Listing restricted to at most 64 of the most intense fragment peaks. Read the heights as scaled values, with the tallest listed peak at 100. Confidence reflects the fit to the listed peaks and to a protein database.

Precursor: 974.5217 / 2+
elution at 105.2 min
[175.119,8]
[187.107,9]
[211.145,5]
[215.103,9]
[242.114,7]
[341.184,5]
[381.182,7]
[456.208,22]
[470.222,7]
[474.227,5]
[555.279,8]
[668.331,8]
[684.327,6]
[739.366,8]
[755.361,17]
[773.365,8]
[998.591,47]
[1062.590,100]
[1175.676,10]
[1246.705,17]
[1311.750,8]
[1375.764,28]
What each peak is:
y3: 381.18
y6: 668.33
y7: 739.37
y10: 1062.59
y11: 1175.68
y12: 1246.71
y13: 1375.76
b2: 215.10
b5: 474.23
b8: 773.37
y10-CH4SO: 998.59
y13-CH4SO: 1311.75
b5-H2O: 456.21
b6-H2O: 555.28
b7-H2O: 684.33
b8-H2O: 755.36
a2: 187.11
internal IP: 211.15
Rank 1: DVTGTVEAIPLIASSIM(ox)SK [99%]
Elemental formula: C84H146N20O30S
Theoretical neutral mass: 1947.0234 Da
Error: +2.8 ppm
Explained intensity: 92%

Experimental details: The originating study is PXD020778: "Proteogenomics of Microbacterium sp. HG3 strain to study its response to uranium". Organism: Microbacterium sp. The proteins were cleaved with trypsin. Acquisition instrument: Q Exactive HF.